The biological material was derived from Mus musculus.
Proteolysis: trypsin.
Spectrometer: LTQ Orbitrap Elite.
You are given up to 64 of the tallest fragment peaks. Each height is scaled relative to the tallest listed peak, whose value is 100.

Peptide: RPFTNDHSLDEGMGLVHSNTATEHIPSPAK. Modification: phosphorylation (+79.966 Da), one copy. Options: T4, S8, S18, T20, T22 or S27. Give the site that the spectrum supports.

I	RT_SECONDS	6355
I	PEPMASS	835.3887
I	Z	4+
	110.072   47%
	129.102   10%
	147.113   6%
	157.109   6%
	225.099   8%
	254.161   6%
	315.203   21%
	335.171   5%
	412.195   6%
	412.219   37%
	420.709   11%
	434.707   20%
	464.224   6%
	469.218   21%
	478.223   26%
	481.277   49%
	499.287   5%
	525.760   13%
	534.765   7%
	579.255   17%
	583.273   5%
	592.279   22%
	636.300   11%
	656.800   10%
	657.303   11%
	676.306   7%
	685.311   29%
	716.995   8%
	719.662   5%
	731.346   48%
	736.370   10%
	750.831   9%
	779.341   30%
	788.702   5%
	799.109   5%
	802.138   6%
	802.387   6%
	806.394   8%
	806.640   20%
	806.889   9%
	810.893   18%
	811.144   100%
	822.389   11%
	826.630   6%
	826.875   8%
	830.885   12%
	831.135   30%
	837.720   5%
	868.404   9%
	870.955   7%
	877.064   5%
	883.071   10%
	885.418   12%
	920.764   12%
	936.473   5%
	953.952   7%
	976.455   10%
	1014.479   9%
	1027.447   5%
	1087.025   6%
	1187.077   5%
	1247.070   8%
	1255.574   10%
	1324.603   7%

The ions y5 at 579.255, b24+++ at 883.071 and b25+++ at 920.764 fit S27 and not T22. A modification at S27 accounts for y5 at 579.255, b24+++ at 883.071 and b25+++ at 920.764, whereas one at T20 does not. y5 at 579.255, b24+++ at 883.071 and b25+++ at 920.764 will fit S27 but will not fit S18. S27 bears the modification, and the peptide is RPFTNDHSLDEGMGLVHSNTATEHIPS[+79.9663]PAK.

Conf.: 0.98
Ions assigned: 147.113 is y1; 315.203 is y3; 579.255 is y5; 254.161 is b2; 731.346 is b6; 868.404 is b7; 434.707 is b7++; 478.223 is b8++; 534.765 is b9++; 592.279 is b10++; 656.800 is b11++; 685.311 is b12++; 750.831 is b13++; 779.341 is b14++; 885.418 is b16++; 953.952 is b17++; 636.300 is b17+++; 1255.574 is b23++; 883.071 is b24+++; 920.764 is b25+++; 129.102 is y1-H2O; 481.277 is y5-H3PO4; 736.370 is y14-H3PO4++; 870.955 is y17-H3PO4++; 936.473 is y18-H3PO4++; 976.455 is y18-H2O++; 1087.025 is y21-H3PO4++; 1187.077 is y23-H3PO4++; 469.218 is b8-H2O++; 525.760 is b9-H2O++; 583.273 is b10-H2O++; 826.875 is b15-H2O++; 1247.070 is b23-NH3++; 810.893 is p-H3PO4++++; 830.885 is p-H2O++++; 831.135 is p-NH3++++; 225.099 is int HS; 110.072 is Imm-H; 657.303 is b11++ 13C